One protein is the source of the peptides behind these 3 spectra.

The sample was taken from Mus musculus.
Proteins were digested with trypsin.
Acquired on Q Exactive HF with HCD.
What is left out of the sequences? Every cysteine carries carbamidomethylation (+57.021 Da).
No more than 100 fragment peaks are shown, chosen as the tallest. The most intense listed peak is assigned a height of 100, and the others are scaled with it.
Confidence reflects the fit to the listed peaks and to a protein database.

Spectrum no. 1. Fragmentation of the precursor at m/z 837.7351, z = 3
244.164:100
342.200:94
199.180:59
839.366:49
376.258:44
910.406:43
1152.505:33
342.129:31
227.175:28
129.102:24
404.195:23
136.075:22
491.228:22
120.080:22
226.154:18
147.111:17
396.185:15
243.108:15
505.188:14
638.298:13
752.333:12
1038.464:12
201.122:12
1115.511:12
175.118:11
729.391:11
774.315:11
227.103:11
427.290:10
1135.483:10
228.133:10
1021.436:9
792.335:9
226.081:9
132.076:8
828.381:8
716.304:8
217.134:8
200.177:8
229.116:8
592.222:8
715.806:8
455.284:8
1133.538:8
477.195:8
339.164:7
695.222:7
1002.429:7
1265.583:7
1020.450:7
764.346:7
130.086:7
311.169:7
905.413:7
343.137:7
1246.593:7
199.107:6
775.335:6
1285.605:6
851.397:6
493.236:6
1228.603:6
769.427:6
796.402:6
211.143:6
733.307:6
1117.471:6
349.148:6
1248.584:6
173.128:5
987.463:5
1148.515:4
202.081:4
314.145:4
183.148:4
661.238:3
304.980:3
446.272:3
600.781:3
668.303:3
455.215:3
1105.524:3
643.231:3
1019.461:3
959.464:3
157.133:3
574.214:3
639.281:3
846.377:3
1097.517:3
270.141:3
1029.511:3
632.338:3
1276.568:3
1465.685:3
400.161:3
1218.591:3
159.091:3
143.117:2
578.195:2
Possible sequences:
  LIDLPEDYSSLINQASNFSCPK (near certain)
Fragment assignments: y1 = 147.111, y2 = 244.164, y3 = 404.195, y4 = 491.228, y5 = 638.298, y6 = 752.333, y7 = 839.366, y8 = 910.406, y9 = 1038.464, y10 = 1152.505, y11 = 1265.583, y13 = 1465.685, b2 = 227.175, b3 = 342.200, b4 = 455.284, b7 = 796.402, b8 = 959.464, b10 = 1133.538, y1-H2O = 129.102, y1-NH3 = 130.086, y2-H2O = 226.154, y9-H2O = 1020.450, y9-NH3 = 1021.436, y10-NH3 = 1135.483, b10-H2O = 1115.511, b11-H2O = 1228.603, a2 = 199.180, a4 = 427.290, int. SL-CO = 173.128, int. LP-CO = 183.148, int. PE-CO = 199.107, int. SL = 201.122, int. SN = 202.081, int. LP = 211.143, int. PE = 227.103, int. IN = 228.133, int. ID = 229.116, int. NQ = 243.108, int. NQA = 314.145, int. PED = 342.129, int. SNF = 349.148, int. DLPE = 455.215, int. PEDY = 505.188, int. PEDYS = 592.222, imm F = 120.080, imm Y = 136.075

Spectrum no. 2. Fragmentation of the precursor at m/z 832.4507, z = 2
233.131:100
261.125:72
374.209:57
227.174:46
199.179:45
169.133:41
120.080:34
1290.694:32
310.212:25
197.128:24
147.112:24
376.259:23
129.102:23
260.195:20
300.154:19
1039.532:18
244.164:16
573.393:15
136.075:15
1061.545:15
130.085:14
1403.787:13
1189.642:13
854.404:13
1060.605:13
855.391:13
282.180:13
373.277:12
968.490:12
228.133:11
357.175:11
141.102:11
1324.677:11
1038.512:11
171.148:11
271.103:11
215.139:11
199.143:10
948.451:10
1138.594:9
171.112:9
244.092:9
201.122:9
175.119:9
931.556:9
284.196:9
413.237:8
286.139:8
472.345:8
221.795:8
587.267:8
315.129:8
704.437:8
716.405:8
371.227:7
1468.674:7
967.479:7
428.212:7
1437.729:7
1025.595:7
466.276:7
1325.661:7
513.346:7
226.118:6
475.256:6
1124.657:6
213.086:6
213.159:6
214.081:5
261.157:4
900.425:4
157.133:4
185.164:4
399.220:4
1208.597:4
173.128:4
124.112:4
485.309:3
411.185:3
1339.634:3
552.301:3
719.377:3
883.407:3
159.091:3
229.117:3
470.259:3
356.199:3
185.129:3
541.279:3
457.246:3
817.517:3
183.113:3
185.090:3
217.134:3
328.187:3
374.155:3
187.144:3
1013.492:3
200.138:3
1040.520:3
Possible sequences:
  M[+15.9949]LLTEENLMTVIIK (near certain)
Fragment assignments: y1 = 147.112, y2 = 260.195, y3 = 373.277, y4 = 472.345, y5 = 573.393, y6 = 704.437, y7 = 817.517, y8 = 931.556, y9 = 1060.605, y10 = 1189.642, y11 = 1290.694, b2 = 261.125, b3 = 374.209, b4 = 475.256, y1-H2O = 129.102, y1-NH3 = 130.085, b2-CH4SO = 197.128, b3-CH4SO = 310.212, b3-H2O = 356.199, b4-H2O = 457.246, a2 = 233.131
Apparently also in the isolation window: INEAIVAVQAIIADPK [z=2] - b2 = 228.133, y2 = 244.164, b3 = 357.175, b4 = 428.212, y10 = 1025.595, y11 = 1124.657

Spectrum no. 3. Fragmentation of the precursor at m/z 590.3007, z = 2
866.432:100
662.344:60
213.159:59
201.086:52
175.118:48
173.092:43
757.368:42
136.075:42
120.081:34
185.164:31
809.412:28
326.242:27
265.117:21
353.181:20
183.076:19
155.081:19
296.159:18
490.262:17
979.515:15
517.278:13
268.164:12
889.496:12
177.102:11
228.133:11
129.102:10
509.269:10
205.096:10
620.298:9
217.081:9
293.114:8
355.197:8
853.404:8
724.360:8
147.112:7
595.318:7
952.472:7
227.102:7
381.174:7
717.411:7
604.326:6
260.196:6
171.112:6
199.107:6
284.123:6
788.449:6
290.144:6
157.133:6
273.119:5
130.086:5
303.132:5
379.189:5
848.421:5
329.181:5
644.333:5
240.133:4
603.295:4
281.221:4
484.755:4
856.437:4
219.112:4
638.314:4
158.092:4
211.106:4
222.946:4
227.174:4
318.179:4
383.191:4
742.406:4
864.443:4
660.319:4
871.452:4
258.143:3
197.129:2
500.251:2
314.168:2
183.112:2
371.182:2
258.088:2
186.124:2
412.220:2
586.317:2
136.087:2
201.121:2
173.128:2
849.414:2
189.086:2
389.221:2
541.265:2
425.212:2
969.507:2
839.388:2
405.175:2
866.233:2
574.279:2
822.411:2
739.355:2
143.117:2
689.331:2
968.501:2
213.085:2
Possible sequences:
  EAIGFATTVDR (near certain)
Fragment assignments: y1 = 175.118, y2 = 290.144, y4 = 490.262, y5++ = 296.159, y6 = 662.344, y7 = 809.412, y8 = 866.432, y9 = 979.515, b2 = 201.086, b3 = 314.168, y1-NH3 = 158.092, y2-NH3 = 273.119, y5-NH3 = 574.279, y6-H2O = 644.333, y8-H2O = 848.421, y8-NH3 = 849.414, y8-NH3++ = 425.212, b2-H2O = 183.076, b4-H2O = 353.181, b5-H2O = 500.251, a2 = 173.092, int. IG-CO = 143.117, int. IG = 171.112, int. TV-CO = 173.128, int. GF-CO = 177.102, int. TV-H2O = 183.112, int. TV = 201.121, int. GF = 205.096, int. FA = 219.112, int. IGF = 318.179, imm F = 120.081

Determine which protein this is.
E3 ubiquitin-protein ligase UBR2 (Ubr2, Q6WKZ8).